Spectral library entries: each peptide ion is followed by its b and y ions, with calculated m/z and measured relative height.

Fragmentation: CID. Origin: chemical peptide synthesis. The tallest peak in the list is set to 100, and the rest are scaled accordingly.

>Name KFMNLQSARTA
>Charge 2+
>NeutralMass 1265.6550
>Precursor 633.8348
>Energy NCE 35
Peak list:
	191.1026;2 y2
	253.1401;1 y5^2+
	276.1707;9 b2
	317.1694;1 y6^2+
	347.2037;15 y3
	381.7020;1 b6^2+
	407.2112;10 b3
	418.2408;16 y4
	425.2180;4 b7^2+
	430.7329;1 y8^2+
	460.7366;1 b8^2+
	496.2531;2 y9^2+
	505.2729;72 y5
	521.2541;7 b4
	538.7871;38 b9^2+
	569.7873;9 y10^2+
	589.3110;36 b10^2+
	746.4155;46 y7
	762.3967;11 b6
	849.4287;5 b7
	860.4584;65 y8
	920.4658;10 b8
	991.4990;99 y9
	1076.5670;1 b9
	1138.5674;100 y10
	1177.6146;1 b10

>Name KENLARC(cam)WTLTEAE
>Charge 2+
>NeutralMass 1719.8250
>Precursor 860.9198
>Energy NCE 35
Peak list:
	258.1448;1 b2
	348.1401;1 y3
	372.1878;1 b3
	449.1878;6 y4
	485.2718;2 b4
	529.7637;2 b8^2+
	556.3090;3 b5
	562.2719;5 y5
	580.2875;7 b9^2+
	583.2690;1 y9^2+
	636.8295;24 b10^2+
	663.3196;7 y6
	675.3295;2 y11^2+
	687.3533;39 b11^2+
	712.4100;10 b6
	732.3510;2 y12^2+
	751.8746;100 b12^2+
	787.3932;84 b13^2+
	796.8723;10 y13^2+
	849.3989;1 y7
	872.4407;3 b7
	1009.4295;2 y8
	1058.5200;23 b8
	1159.5677;12 b9
	1165.5306;8 y9
	1236.5677;8 y10
	1272.6517;32 b10
	1349.6519;2 y11
	1373.6995;5 b11
	1463.6947;6 y12
	1502.7421;2 b12
	1573.7792;1 b13
	1592.7373;5 y13

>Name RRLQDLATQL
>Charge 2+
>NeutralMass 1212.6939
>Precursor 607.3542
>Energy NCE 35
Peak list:
	260.1605;4 y2
	313.2095;3 b2
	335.1932;37 b5^2+
	361.2082;8 y3
	391.7352;8 b6^2+
	426.2935;3 b3
	427.2538;9 b7^2+
	432.2453;4 y4
	477.7776;8 b8^2+
	529.3036;1 y9^2+
	541.8069;100 b9^2+
	545.3293;15 y5
	554.3521;6 b4
	660.3563;1 y6
	669.3791;48 b5
	782.4631;1 b6
	788.4149;1 y7
	853.5002;2 b7
	901.4989;1 y8
	954.5479;1 b8
	1057.6000;1 y9
	1082.6066;1 b9

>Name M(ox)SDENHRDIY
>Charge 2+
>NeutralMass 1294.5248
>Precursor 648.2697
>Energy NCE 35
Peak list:
	182.0812;1 y1
	235.0747;5 b2
	295.1652;1 y2
	350.1017;5 b3
	352.1797;1 y5^2+
	409.2012;1 y6^2+
	410.1922;1 y3
	443.6772;2 b7^2+
	473.7225;3 y7^2+
	479.1442;3 b4
	501.1907;89 b8^2+
	531.2360;9 y8^2+
	557.7327;100 b9^2+
	566.2933;22 y4
	574.7520;3 y9^2+
	593.1872;2 b5
	703.3522;10 y5
	730.2461;6 b6
	817.3951;9 y6
	886.3472;4 b7
	946.4377;9 y7
	1001.3741;4 b8
	1061.4647;5 y8
	1114.4583;1 b9
	1148.4967;1 y9

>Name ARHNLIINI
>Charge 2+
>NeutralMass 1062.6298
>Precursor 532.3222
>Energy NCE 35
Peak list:
	228.1455;25 b2
	240.1273;1 b4^2+
	246.1448;39 y2
	296.6693;13 b5^2+
	353.2114;27 b6^2+
	359.2289;25 y3
	365.2044;4 b3
	409.7534;38 b7^2+
	472.3130;11 y4
	479.2473;6 b4
	585.3970;2 y5
	592.3314;33 b5
	699.4399;2 y6
	705.4155;93 b6
	818.4995;100 b7
	836.4988;4 y7
	932.5425;3 b8

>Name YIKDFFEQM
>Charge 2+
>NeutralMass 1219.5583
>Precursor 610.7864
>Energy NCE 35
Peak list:
	277.1547;28 b2
	278.1169;20 y2
	405.2496;11 b3
	407.1595;9 y3
	472.2316;10 b7^2+
	472.7128;3 y7^2+
	520.2766;7 b4
	529.2548;1 y8^2+
	536.2609;35 b8^2+
	554.2279;18 y4
	667.3450;34 b5
	701.2963;5 y5
	814.4134;34 b6
	816.3232;16 y6
	943.4560;44 b7
	944.4182;100 y7
	1057.5023;2 y8
	1071.5145;26 b8

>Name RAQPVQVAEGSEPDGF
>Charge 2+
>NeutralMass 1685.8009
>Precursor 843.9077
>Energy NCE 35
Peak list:
	338.1347;3 y3
	356.2041;5 b3
	425.7483;1 b8^2+
	435.1874;76 y4
	453.2568;1 b4
	490.2696;1 b9^2+
	518.7803;1 b10^2+
	552.3253;6 b5
	562.2964;1 b11^2+
	564.2300;4 y5
	626.8177;2 b12^2+
	651.2620;1 y6
	675.3441;1 b13^2+
	680.3839;9 b6
	708.2835;8 y7
	732.8575;2 b14^2+
	761.3682;8 b15^2+
	779.4523;20 b7
	837.3261;1 y8
	850.4894;8 b8
	908.3632;13 y9
	979.5320;20 b9
	1007.4316;5 y10
	1036.5535;5 b10
	1123.5854;15 b11
	1135.4902;5 y11
	1234.5586;2 y12
	1252.6281;100 b12
	1331.6113;6 y13
	1349.6808;1 b13
	1459.6699;1 y14
	1464.7078;1 b14
	1521.7292;1 b15
	1530.7070;1 y15

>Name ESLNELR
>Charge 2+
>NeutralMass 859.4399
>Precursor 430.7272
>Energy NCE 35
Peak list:
	175.1190;43 y1
	217.0819;2 b2
	266.1479;12 y4^2+
	288.2030;100 y2
	322.6899;20 y5^2+
	330.1660;1 b3
	366.2060;1 y6^2+
	417.2456;41 y3
	444.2089;1 b4
	531.2885;32 y4
	573.2515;2 b5
	644.3726;8 y5
	686.3356;2 b6
	731.4046;1 y6

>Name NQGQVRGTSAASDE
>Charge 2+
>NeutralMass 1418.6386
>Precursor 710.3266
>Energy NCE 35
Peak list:
	243.1088;14 b2
	263.0874;14 y2
	300.1302;3 b3
	350.1194;28 y3
	421.1565;26 y4
	421.2174;26 b8^2+
	428.1888;9 b4
	447.2016;1 y9^2+
	464.7334;1 b9^2+
	492.1936;17 y5
	496.7358;1 y10^2+
	500.2520;3 b10^2+
	527.2573;29 b5
	535.7705;20 b11^2+
	579.2256;49 y6
	579.2865;49 b12^2+
	589.2758;2 y12^2+
	636.8000;100 b13^2+
	653.3051;10 y13^2+
	680.2733;3 y7
	683.3583;35 b6
	737.2948;15 y8
	740.3798;4 b7
	841.4275;38 b8
	893.3959;34 y9
	928.4595;27 b9
	992.4644;23 y10
	999.4966;55 b10
	1070.5337;76 b11
	1120.5229;6 y11
	1157.5658;15 b12
	1177.5443;50 y12
	1272.5928;1 b13